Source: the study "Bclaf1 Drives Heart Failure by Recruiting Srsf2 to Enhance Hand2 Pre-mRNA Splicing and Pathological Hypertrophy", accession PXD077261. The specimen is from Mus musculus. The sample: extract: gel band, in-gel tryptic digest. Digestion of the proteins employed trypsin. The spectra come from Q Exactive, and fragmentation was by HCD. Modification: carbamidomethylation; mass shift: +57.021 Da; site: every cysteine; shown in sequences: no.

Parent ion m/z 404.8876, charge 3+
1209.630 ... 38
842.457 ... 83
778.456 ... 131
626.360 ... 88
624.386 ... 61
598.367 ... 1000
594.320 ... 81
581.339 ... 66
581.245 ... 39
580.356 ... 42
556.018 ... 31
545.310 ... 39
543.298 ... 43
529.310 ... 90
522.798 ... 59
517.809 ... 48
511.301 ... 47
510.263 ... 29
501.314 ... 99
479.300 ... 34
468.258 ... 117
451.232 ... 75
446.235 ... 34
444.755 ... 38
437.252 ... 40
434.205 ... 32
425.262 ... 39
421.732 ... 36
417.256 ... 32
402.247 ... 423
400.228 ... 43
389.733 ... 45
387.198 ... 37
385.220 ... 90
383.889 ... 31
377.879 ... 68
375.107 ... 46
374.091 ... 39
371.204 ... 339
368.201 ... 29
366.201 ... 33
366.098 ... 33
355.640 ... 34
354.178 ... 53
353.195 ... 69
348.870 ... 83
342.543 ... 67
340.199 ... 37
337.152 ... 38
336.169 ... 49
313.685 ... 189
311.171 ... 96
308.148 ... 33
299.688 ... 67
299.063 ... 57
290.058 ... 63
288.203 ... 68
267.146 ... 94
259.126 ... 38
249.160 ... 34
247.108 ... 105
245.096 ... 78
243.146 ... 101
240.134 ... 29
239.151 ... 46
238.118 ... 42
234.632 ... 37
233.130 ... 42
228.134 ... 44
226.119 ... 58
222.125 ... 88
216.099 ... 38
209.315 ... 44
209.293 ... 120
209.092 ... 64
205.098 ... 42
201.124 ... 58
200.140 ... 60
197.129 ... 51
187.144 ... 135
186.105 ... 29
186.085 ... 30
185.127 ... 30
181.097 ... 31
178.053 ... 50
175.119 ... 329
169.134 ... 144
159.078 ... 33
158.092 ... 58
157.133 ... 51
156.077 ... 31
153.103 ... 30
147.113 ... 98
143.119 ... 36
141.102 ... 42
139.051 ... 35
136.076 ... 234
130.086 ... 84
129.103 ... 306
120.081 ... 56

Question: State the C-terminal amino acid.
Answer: Arginine (R)

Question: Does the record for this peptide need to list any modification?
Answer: Yes. Present: oxidation on M5.

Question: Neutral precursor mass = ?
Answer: It is 1211.641 Da, since (m/z − 1.00728) × 3 gives that value.

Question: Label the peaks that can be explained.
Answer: 175.119 (y1 +R), 288.203 (y2 +I), 402.247 (y3 +N), 501.314 (y4 +V), 598.367 (y5 +P), 299.688 (y5(2+)), 842.457 (y7 +PM[Oxidation]), 421.732 (y7(2+)), 243.146 (b2 +NK), 371.204 (b3 +Q), 186.105 (b3(2+)), 468.258 (b4 +P), 234.632 (b4(2+)), 308.148 (b5(2+) +M[Oxidation]), 158.092 (y1-NH3), 385.220 (y3-NH3), 581.339 (y5-NH3), 778.456 (y7-CH4SO), 389.733 (y7-CH4SO(2+)), 226.119 (b2-NH3), 353.195 (b3-H2O), 354.178 (b3-NH3), 451.232 (b4-NH3), 169.134 (int(PV-CO)), 197.129 (int(PV)), 200.140 (int(NI-CO)), 228.134 (int(NI)), 245.096 (int(PM[Oxidation])), 311.171 (int(PVN))

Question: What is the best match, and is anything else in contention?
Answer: NKQPM[Oxidation]PVNIR - 0.99

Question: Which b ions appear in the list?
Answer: b2, b3, b4 and b5.

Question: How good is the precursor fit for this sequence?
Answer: Using the theoretical m/z of 404.8888, one obtains an error of -2.9 ppm.

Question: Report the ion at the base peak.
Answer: m/z 598.367 is assigned as y5, that is, the last 5 residues (PVNIR), charge 1+.